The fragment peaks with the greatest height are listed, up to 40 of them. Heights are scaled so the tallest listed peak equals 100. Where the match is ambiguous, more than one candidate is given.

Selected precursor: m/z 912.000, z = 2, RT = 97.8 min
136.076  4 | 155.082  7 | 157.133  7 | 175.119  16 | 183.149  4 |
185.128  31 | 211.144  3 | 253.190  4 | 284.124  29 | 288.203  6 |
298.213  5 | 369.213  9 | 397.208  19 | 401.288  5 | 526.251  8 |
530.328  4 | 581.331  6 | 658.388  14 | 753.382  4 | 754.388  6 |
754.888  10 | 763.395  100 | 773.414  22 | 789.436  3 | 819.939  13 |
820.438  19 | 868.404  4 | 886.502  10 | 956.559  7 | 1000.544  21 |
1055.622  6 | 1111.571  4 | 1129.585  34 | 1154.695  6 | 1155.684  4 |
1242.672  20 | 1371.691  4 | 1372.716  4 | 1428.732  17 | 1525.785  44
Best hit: LALPGEIENLDQEILR (almost certain)
PTMs: none
Chemical formula: C80H135N21O27
Calculated mass: 1821.9836 Da
Backbone bonds with an ion: 13 of 15
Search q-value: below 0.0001
From protein: Putative chromosome segregation SMC protein (Pden_1524, A1B280)
Stretches of unproven order: L1-A2, G5-E6
Peak labels:
ion	m/z
y_1 +R	175.119
y_2 +L	288.203
y_3 +I	401.288
y_4 +E	530.328
y_5 +Q	658.388
y_6 +D	773.414
y_7 +L	886.502
y_8 +N	1000.544
y_9 +E	1129.585
y_10 +I	1242.672
y_12 +GE	1428.732
y_13 +P	1525.785
y_13^2	763.395
y_14^2 +L	819.939
b_2 +LA	185.128
b_3 +L	298.213
b_6 +PGE	581.331
y_9-18	1111.571
y_13-18^2	754.388
y_13-17^2	754.888
a_2	157.133
internal PG	155.082
internal LP-28	183.149
internal LP	211.144
internal PGE	284.124
internal LPGE	397.208
internal PGEIE	526.251
y_14^2 iso1	820.438

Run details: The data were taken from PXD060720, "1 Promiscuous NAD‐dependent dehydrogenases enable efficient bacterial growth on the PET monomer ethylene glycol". Sample organism: Paracoccus denitrificans SD1. Experimental condition: material: cells. The peptides come from proteins digested with trypsin. The fragmentation method was HCD, and the measurements were made on Orbitrap Exploris 480.